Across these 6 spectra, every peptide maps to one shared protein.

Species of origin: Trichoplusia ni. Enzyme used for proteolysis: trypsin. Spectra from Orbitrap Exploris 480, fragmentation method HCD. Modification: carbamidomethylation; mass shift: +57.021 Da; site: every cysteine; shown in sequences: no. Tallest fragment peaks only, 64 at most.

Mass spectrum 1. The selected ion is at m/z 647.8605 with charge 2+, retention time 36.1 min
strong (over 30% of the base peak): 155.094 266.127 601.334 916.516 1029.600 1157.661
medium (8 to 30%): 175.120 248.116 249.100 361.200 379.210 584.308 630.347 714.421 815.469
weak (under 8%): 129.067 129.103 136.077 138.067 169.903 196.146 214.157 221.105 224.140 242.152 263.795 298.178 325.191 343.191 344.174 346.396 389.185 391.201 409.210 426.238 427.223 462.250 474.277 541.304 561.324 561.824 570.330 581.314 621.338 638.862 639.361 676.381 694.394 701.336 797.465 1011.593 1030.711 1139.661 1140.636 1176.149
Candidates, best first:
* HQLTTLPSLER - 99%
Ions assigned: y1 175.120 | y5 601.334 | y6 714.421 | y7 815.469 | y8 916.516 | y9 1029.600 | y10 1157.661 | b2 266.127 | b3 379.210 | b5 581.314 | b6 694.394 | y5-NH3 584.308 | y7-H2O 797.465 | y9-H2O 1011.593 | y10-NH3 1140.636 | y10-H2O++ 570.330 | b2-H2O 248.116 | b2-NH3 249.100 | b3-H2O 361.200 | b4-H2O 462.250 | b6-H2O 676.381 | parent-H2O++ 638.862 | int QL-CO 214.157 | int QL 242.152 | int LPS 298.178 | int PSLE 427.223

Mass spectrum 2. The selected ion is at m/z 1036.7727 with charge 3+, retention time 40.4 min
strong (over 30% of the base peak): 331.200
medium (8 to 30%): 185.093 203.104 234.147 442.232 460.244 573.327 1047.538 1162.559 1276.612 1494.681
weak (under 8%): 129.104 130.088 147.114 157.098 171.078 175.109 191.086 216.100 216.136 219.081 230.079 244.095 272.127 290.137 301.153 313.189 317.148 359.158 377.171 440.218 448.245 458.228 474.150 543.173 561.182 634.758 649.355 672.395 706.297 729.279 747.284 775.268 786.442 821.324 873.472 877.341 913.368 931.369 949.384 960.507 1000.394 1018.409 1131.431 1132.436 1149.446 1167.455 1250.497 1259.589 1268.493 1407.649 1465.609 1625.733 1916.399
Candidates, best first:
* TTSSVDDDQSMTSQMSMNDSSSNVLEPSK - 99%
Ions assigned: y1 147.114 | y2 234.147 | y3 331.200 | y4 460.244 | y5 573.327 | y6 672.395 | y7 786.442 | y8 873.472 | y9 960.507 | y10 1047.538 | y11 1162.559 | y12 1276.612 | y13 1407.649 | y14 1494.681 | y15 1625.733 | b2 203.104 | b3 290.137 | b4 377.171 | b7 706.297 | b8 821.324 | b9 949.384 | b11 1167.455 | b12 1268.493 | y1-H2O 129.104 | y1-NH3 130.088 | y2-H2O 216.136 | y3-H2O 313.189 | y3-H2O++ 157.098 | y4-H2O 442.232 | y12-NH3 1259.589 | b2-H2O 185.093 | b3-H2O 272.127 | b4-H2O 359.158 | b5-H2O 458.228 | b9-H2O 931.369 | b10-H2O 1018.409 | b11-H2O 1149.446 | b12-H2O 1250.497 | a2 175.109 | int SM-CO 191.086 | int QS 216.100 | int SM 219.081 | int ND 230.079 | int DQ 244.095 | int SNV 301.153 | int TSQ 317.148 | int DDDQ 474.150

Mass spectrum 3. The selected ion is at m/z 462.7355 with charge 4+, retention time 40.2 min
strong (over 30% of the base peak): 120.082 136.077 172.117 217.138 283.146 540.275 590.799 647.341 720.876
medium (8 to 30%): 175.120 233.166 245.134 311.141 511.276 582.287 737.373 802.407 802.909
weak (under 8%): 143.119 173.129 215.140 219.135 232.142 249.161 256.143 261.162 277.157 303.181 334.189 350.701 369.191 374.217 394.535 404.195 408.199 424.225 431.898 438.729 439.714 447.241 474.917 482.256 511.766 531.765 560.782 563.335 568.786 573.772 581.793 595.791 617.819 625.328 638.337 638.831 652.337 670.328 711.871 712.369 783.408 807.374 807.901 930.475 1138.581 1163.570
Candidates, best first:
* MIYFLTGERPEHAAGR - 99%
Ions assigned: y1 175.120 | y2 232.142 | y3 303.181 | y4 374.217 | y5 511.276 | y5++ 256.143 | y7 737.373 | y7++ 369.191 | y8++ 447.241 | y9++ 511.766 | y10++ 540.275 | y11++ 590.799 | y12++ 647.341 | y12+++ 431.898 | y13++ 720.876 | y14++ 802.407 | b2 245.134 | b3 408.199 | y8-NH3++ 438.729 | y10-NH3++ 531.765 | y11-NH3 1163.570 | y11-H2O++ 581.793 | y11-NH3++ 582.287 | y12-H2O++ 638.337 | y12-NH3++ 638.831 | y13-H2O++ 711.871 | y13-NH3++ 712.369 | a2 217.138 | int LT 215.140 | int FL-CO 233.166 | int IY-CO 249.161 | int FL 261.162 | int IY 277.157 | int YF-CO 283.146 | int YF 311.141 | int IYF 424.225 | imm(F) 120.082 | imm(Y) 136.077 | y14++ M+1 802.909

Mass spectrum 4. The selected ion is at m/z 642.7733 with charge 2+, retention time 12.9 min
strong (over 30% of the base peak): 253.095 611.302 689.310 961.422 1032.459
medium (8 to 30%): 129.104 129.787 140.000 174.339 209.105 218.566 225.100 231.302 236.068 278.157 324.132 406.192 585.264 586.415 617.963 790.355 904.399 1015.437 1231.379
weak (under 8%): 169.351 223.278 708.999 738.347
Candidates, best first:
* DHAGNTPADCAR - 99%
Ions assigned: y3 406.192 | y6 689.310 | y7 790.355 | y8 904.399 | y9 961.422 | y10 1032.459 | y11++ 585.264 | b2 253.095 | b3 324.132 | y10-NH3 1015.437 | a2 225.100 | int HA 209.105

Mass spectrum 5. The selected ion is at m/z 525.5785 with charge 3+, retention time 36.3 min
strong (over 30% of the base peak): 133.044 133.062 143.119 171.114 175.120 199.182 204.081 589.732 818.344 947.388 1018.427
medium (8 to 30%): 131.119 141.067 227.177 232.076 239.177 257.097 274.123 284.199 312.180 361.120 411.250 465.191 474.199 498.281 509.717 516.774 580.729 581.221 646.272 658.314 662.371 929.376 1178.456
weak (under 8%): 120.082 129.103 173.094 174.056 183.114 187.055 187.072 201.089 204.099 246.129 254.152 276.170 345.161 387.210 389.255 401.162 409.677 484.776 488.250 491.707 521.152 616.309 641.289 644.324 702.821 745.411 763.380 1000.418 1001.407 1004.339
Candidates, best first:
* GLLLCAECCSVHR - 99%
Ions assigned: y1 175.120 | y2 312.180 | y3 411.250 | y4 498.281 | y5 658.314 | y6 818.344 | y6++ 409.677 | y7 947.388 | y7++ 474.199 | y8 1018.427 | y8++ 509.717 | y9 1178.456 | y9++ 589.732 | y10++ 646.272 | y11++ 702.821 | b2 171.114 | b3 284.199 | y5-NH3 641.289 | y6-NH3++ 401.162 | y7-H2O 929.376 | y7-H2O++ 465.191 | y8-H2O 1000.418 | y8-NH3 1001.407 | y9-H2O++ 580.729 | y9-NH3++ 581.221 | a2 143.119 | int AE-CO 173.094 | int LL-CO 199.182 | int AE 201.089 | int CA-CO 204.081 | int LL 227.177 | int CA 232.076 | int LC-CO 246.129 | int LC 274.123 | int LCA 345.161 | int CAE 361.120 | int LLC 387.210 | int CAEC 521.152 | imm(C(cam)) 133.044

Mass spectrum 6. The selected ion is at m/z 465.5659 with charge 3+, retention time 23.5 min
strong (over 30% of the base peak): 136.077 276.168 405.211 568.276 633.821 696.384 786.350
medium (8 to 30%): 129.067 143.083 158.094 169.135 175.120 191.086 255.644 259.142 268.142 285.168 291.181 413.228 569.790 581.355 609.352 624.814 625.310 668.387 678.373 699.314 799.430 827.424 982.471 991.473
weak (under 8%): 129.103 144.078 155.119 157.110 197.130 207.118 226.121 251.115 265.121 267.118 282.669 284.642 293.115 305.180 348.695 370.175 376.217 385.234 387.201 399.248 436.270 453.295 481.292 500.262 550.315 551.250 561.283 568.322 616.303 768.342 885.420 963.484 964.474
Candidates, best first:
* GAQRPVSMYETR - 99%
Ions assigned: y1 175.120 | y2 276.168 | y3 405.211 | y4 568.276 | y4++ 284.642 | y5 699.314 | y6 786.350 | y7 885.420 | y8 982.471 | y9++ 569.790 | y10++ 633.821 | b2 129.067 | b4 413.228 | b4++ 207.118 | b5++ 255.644 | b6 609.352 | b6++ 305.180 | b7 696.384 | b7++ 348.695 | b8 827.424 | y1-H2O 157.110 | y1-NH3 158.094 | y2-NH3 259.142 | y3-H2O 387.201 | y4-NH3 551.250 | y6-H2O 768.342 | y9-NH3++ 561.283 | y10-H2O++ 624.814 | y10-NH3++ 625.310 | b7-H2O 678.373 | a4 385.234 | a6 581.355 | a7 668.387 | a8 799.430 | int PV-CO 169.135 | int PV 197.130 | int YE-CO 265.121 | int QR 285.168 | int YE 293.115 | int QRPV 481.292 | imm(Y) 136.077

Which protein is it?
ARF GTPase-activating protein GIT2 (LOC113504452, A0A7E5WQB4).

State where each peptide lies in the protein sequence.
GLLLCAECCSVHR (31-43), DHAGNTPADCAR (197-208), MIYFLTGERPEHAAGR (230-245), TTSSVDDDQSMTSQMSMNDSSSNVLEPSK (496-524), GAQRPVSMYETR (551-562), HQLTTLPSLER (574-584).

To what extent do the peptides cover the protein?
93 out of 711 residues (13%).